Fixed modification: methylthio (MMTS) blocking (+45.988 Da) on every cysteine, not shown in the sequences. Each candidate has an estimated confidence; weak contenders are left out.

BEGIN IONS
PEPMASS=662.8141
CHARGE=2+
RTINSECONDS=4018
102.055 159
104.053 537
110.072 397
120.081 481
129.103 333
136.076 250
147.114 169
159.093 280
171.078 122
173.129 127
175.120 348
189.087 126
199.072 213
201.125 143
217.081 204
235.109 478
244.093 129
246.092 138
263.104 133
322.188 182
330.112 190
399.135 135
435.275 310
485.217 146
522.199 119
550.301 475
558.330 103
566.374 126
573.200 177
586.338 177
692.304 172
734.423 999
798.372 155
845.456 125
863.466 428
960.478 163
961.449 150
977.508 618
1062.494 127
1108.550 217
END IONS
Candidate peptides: {"ESMNEALDIFR": "confident"}
Formula: C56H89N15O20S | Monoisotopic mass: 1323.6129 Da | Backbone bonds with an ion: 8 of 10 | Organism: Saccharomyces cerevisiae
Fragment matches:
a1 102.055
immonium M 104.053
immonium F 120.081
y1 175.120
a2 189.087
b2-18 199.072
b2 217.081
NE internal 244.093
MN internal 246.092
y2 322.188
b3-18 330.112
y3 435.275
y4 550.301
b5-18 573.200
y6 734.423
y7-18 845.456
y7 863.466
y8-17 960.478
y8 977.508
y9 1108.550

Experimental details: organism=Saccharomyces cerevisiae. Recorded for this sample: material: mitochondria; method: Orbitrap Exploris 480, DDA positive mode. For digestion, trypsin was used.